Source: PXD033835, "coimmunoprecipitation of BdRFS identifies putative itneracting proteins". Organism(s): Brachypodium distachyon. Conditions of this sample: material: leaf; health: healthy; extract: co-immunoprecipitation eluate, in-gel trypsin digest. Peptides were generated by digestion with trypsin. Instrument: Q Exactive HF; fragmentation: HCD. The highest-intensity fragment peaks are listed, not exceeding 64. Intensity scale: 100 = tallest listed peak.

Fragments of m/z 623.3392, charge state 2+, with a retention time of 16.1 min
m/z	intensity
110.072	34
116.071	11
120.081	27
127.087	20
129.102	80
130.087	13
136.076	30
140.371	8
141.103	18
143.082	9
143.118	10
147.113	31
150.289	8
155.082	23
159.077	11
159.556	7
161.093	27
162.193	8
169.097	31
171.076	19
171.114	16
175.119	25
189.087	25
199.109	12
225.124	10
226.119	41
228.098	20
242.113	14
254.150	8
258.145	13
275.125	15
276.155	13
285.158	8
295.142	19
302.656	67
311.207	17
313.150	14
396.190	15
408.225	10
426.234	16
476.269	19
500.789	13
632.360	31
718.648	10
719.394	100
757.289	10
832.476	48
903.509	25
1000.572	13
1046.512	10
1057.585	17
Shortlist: {"TSGPALSGVSLEK": "99%"}
Molecular formula: C53H92N14O20
Error: +2.1 ppm
Protein: Glabrous enhancer-binding protein-like DBD domain-containing protein (LOC100827898, A0A0Q3INF3)
Residues: 262-274
Species: Brachypodium distachyon
Observed mass: 1244.664 Da
Residues the ladder does not order: T1-S2, G8-V9, S10-L11
Interpreted peaks:
y7 719.394
y1-18 129.102
y8 832.476
internal GPA 226.119
y6 632.360
internal PA 169.097
y1 147.113
a2 161.093
y9 903.509
b2 189.087
internal GP 155.082
internal GP-28 127.087
b3-18 228.098
b2-18 171.076
y4 476.269
internal PA-28 141.103
y11 1057.585
internal PALSG 426.234
b5-18 396.190
internal SGPA 313.150
internal SGP 242.113
y2 276.155
y1-17 130.087
y10^2 500.789
y10 1000.572
y2-18 258.145
y8-17^2 408.225